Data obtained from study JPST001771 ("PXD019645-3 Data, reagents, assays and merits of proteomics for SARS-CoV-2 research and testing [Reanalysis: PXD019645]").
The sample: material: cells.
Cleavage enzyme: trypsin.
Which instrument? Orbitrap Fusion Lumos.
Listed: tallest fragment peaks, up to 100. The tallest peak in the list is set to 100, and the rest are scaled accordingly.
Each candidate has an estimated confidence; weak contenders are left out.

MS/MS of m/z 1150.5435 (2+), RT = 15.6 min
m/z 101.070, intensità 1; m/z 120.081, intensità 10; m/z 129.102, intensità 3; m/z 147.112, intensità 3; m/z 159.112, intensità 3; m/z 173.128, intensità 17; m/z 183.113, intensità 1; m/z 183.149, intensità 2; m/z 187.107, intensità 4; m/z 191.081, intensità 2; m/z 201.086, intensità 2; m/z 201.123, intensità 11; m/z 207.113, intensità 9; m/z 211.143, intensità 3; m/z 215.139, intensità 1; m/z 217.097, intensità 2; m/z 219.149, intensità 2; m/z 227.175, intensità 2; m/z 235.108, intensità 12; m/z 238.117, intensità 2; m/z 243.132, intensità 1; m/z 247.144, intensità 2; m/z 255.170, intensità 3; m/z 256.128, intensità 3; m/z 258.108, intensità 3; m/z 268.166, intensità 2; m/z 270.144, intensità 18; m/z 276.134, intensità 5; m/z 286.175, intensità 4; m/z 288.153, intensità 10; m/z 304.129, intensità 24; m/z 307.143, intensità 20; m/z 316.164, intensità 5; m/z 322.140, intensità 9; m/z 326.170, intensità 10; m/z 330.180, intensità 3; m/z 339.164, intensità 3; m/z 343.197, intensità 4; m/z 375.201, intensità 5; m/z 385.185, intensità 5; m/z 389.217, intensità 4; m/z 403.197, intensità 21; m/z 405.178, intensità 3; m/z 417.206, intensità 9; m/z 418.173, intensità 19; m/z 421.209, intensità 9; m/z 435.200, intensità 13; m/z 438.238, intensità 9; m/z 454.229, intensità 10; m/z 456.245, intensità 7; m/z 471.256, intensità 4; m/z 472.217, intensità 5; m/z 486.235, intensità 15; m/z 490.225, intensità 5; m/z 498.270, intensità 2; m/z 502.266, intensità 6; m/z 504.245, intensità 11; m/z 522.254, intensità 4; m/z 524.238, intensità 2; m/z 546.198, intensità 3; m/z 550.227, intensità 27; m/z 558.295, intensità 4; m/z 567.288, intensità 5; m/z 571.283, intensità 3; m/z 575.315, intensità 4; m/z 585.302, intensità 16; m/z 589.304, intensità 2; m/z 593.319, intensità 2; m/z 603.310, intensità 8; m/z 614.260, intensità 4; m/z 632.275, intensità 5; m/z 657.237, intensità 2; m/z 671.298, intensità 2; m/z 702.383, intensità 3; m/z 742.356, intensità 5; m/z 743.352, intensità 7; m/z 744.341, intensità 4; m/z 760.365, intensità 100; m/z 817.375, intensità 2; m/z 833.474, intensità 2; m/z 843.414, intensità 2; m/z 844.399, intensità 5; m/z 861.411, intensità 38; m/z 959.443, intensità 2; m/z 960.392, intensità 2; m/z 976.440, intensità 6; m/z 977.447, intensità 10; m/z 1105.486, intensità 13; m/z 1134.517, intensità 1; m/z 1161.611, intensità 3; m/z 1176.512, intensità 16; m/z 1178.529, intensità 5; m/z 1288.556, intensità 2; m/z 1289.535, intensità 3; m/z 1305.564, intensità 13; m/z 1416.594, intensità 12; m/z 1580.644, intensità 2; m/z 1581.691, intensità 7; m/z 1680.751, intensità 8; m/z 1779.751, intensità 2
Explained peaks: 101.07 imm(Q), 120.08 imm(F), 129.10 y1-H2O, 147.11 y1, 159.11 int(SV-CO), 173.13 a2, 183.11 b2-H2O, 183.15 int(PL-CO), 187.11 int(SV), 201.09 int(EA), 201.12 b2, 207.11 int(SF-CO), 211.14 int(PL), 217.10 int(SF-H2O), 219.15 int(VF-CO), 235.11 int(SF), 247.14 int(VF), 258.11 int(QE), 268.17 int(SVV-H2O), 270.14 b3-H2O, 276.13 int(FQ), 286.18 int(SVV), 288.15 b3, 304.13 int(SFS-H2O), 307.14 y2, 322.14 int(SFS), 326.17 int(PLD), 375.20 int(VFQ), 405.18 int(FQE), 418.17 y3-NH3, 421.21 int(SFSV), 435.20 y3, 454.23 int(PLDQ), 504.25 b5-H2O, 522.25 b5, 550.23 y4, 603.31 b6-H2O, 614.26 int(PLDQC[+57.0215]), 702.38 b7-H2O, 742.36 y6-H2O, 760.37 y6, 861.41 y7, 976.44 y8, 1105.49 y9, 1176.51 y10, 1305.56 y11, 1416.59 y12-NH3
First choice: SISFSVVFQEAEDTPLDQC[+57.0215]K
Probability correct: 0.99
PTMs: carbamidomethylation on C19
Precursor mass error: +2.0 ppm
Share of listed intensity explained: 68%
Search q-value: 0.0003
Order not shown by the fragments: S1-I2, F4-S5, V6-Q9, P15-L16